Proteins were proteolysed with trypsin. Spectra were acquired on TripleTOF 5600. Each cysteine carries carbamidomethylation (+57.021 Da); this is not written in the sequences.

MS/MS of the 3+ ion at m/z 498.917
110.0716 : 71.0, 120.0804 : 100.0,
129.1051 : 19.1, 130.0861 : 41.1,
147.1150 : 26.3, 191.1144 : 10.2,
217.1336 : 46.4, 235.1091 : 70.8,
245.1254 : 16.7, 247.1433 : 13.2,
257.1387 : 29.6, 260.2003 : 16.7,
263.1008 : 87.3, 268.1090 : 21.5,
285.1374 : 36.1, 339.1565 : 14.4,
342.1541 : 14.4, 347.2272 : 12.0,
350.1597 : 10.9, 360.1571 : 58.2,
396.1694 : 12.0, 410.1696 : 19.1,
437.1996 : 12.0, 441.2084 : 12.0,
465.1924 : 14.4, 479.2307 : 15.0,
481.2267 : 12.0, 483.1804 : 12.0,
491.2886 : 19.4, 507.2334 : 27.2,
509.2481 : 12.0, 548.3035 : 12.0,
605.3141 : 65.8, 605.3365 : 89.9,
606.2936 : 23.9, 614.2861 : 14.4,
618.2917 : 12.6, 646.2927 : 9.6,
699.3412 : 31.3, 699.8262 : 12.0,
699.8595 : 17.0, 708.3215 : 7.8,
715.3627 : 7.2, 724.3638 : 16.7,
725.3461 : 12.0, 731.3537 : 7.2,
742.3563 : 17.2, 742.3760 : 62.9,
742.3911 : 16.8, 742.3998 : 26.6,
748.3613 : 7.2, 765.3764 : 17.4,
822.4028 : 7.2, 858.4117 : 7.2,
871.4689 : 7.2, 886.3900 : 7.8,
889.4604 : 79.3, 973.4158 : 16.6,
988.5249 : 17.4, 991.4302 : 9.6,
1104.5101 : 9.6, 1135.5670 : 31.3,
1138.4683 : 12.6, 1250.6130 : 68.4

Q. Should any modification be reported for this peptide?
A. No reportable modification.

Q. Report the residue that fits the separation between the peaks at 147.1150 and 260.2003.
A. The interval measures 113.0853 and matches leucine or isoleucine (L/I), residue mass 113.0841.

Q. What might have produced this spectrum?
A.
* PFDFVFHGGSGSLK - 0.99

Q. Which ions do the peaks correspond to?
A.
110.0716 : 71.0 immonium H, 120.0804 : 100.0 immonium F,
129.1051 : 19.1 ?, 130.0861 : 41.1 y1-NH3,
147.1150 : 26.3 y1, 191.1144 : 10.2 ?,
217.1336 : 46.4 a2, 235.1091 : 70.8 ?,
245.1254 : 16.7 b2, 247.1433 : 13.2 FV internal,
257.1387 : 29.6 FH-CO internal, 260.2003 : 16.7 y2,
263.1008 : 87.3 ?, 268.1090 : 21.5 ?,
285.1374 : 36.1 FH internal, 339.1565 : 14.4 ?,
342.1541 : 14.4 ?, 347.2272 : 12.0 y3,
350.1597 : 10.9 ?, 360.1571 : 58.2 b3,
396.1694 : 12.0 ?, 410.1696 : 19.1 FDF internal,
437.1996 : 12.0 ?, 441.2084 : 12.0 ?,
465.1924 : 14.4 ?, 479.2307 : 15.0 a4,
481.2267 : 12.0 ?, 483.1804 : 12.0 ?,
491.2886 : 19.4 y5, 507.2334 : 27.2 b4,
509.2481 : 12.0 ?, 548.3035 : 12.0 y6,
605.3141 : 65.8 ?, 605.3365 : 89.9 y7,
606.2936 : 23.9 b5, 614.2861 : 14.4 ?,
618.2917 : 12.6 ?, 646.2927 : 9.6 ?,
699.3412 : 31.3 y13 2+, 699.8262 : 12.0 ?,
699.8595 : 17.0 ?, 708.3215 : 7.8 ?,
715.3627 : 7.2 ?, 724.3638 : 16.7 y8-H2O,
725.3461 : 12.0 y8-NH3, 731.3537 : 7.2 ?,
742.3563 : 17.2 ?, 742.3760 : 62.9 ?,
742.3911 : 16.8 y8, 742.3998 : 26.6 ?,
748.3613 : 7.2 ?, 765.3764 : 17.4 ?,
822.4028 : 7.2 ?, 858.4117 : 7.2 ?,
871.4689 : 7.2 ?, 886.3900 : 7.8 ?,
889.4604 : 79.3 y9, 973.4158 : 16.6 ?,
988.5249 : 17.4 y10, 991.4302 : 9.6 ?,
1104.5101 : 9.6 ?, 1135.5670 : 31.3 y11,
1138.4683 : 12.6 ?, 1250.6130 : 68.4 y12

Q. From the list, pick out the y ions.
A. y1, y2, y3, y5, y6, y7, y8, y9, y10, y11, y12 and y13.

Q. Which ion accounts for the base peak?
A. The annotation at m/z 120.0804 is immonium F, which stands for the immonium ion of phenylalanine.